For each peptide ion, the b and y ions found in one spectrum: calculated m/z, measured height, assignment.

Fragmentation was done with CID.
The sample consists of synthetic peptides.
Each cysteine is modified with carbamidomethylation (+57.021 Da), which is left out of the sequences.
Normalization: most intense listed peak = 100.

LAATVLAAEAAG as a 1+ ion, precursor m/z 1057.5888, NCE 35
569.366 1 b6
640.403 4 b7
711.440 8 b8
840.483 24 b9
911.520 67 b10
982.557 100 b11

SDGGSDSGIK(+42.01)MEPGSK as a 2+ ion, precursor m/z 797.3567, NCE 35
260.088 2 b3
291.166 4 y3
317.109 3 b4
388.219 100 y4
404.141 3 b5
466.250 1 y8++
517.262 42 y5
519.168 9 b6
538.276 3 y10++
595.790 1 y11++
606.200 6 b7
639.306 2 y12++
648.302 51 y6
663.222 4 b8
667.816 4 y13++
696.327 24 y14++
753.841 3 y15++
776.306 27 b9
818.408 83 y7
931.492 11 y8
946.411 22 b10
988.513 34 y9
1075.545 33 y10
1077.452 30 b11
1190.572 15 y11
1206.494 79 b12
1277.604 5 y12
1303.547 1 b13
1360.568 2 b14
1391.647 1 y14
1447.601 5 b15

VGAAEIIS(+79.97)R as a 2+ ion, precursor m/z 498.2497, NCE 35
157.097 31 b2
175.119 28 y1
228.134 61 b3
284.646 1 y4++
299.171 69 b4
342.117 65 y2
349.168 9 y5++
384.686 26 y6++
420.205 48 y7++
428.214 96 b5
455.201 90 y3
541.298 79 b6
568.285 100 y4
654.382 48 b7
697.328 53 y5
768.365 63 y6
821.380 3 b8
839.402 32 y7
896.424 30 y8

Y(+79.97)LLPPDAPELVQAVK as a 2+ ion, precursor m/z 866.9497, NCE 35
357.121 2 b2
470.205 1 b3
583.824 1 y11++
632.351 100 y12++
688.893 5 y13++
745.435 1 y14++
779.338 1 b6
786.472 2 y7
850.375 4 b7
883.525 3 y8
954.562 2 y9
1166.642 3 y11
1189.554 1 b10
1263.694 7 y12
1288.622 1 b11

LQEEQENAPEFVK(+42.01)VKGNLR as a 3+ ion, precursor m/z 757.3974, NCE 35
242.150 7 b2
371.193 4 b3
428.772 3 y7++
459.267 4 y4
500.235 3 b4
551.840 3 y9++
587.362 3 y5
628.294 3 b5
664.888 35 y11++
686.431 1 y6
700.406 16 y12++
821.949 25 y14++
856.536 2 y7
871.379 3 b7
885.979 20 y15++
942.416 5 b8
950.500 24 y16++
955.605 1 y8
1015.021 100 y17++
1328.769 2 y11

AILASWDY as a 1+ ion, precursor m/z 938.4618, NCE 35
297.108 1 y2
298.213 8 b3
369.250 11 b4
456.282 26 b5
483.187 13 y3
570.219 16 y4
641.257 22 y5
642.361 44 b6
754.341 44 y6
757.388 100 b7

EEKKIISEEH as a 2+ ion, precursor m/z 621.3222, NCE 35
259.092 2 b2
285.119 26 y2
307.643 3 y5++
387.187 2 b3
414.162 5 y3
479.266 7 b8++
492.280 100 y8++
501.194 95 y4
515.282 11 b4
543.787 59 b9++
556.801 44 y9++
614.278 53 y5
727.362 60 y6
741.451 25 b6
855.457 46 y7
957.525 21 b8
983.552 12 y8
1086.568 31 b9

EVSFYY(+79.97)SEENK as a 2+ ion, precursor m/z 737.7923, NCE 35
229.118 3 b2
261.156 6 y2
316.150 3 b3
390.198 8 y3
425.155 3 y6++
463.219 5 b4
506.687 10 y7++
519.241 11 y4
580.221 38 y8++
606.273 45 y5
623.737 46 y9++
626.282 12 b5
673.271 28 y10++
849.303 88 y6
869.312 7 b6
956.344 5 b7
1012.366 100 y7
1085.386 4 b8
1159.434 20 y8
1214.429 5 b9
1246.466 37 y9
1328.472 5 b10
1345.535 3 y10

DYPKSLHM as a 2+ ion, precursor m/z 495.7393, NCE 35
244.120 3 y4++
279.098 8 b2
287.117 4 y2
308.168 2 y5++
356.694 72 y6++
376.150 1 b3
400.201 7 y3
421.214 34 b7++
438.226 50 y7++
487.233 100 y4
504.245 4 b4
591.277 10 b5
615.328 12 y5
704.361 6 b6
712.381 62 y6
841.420 4 b7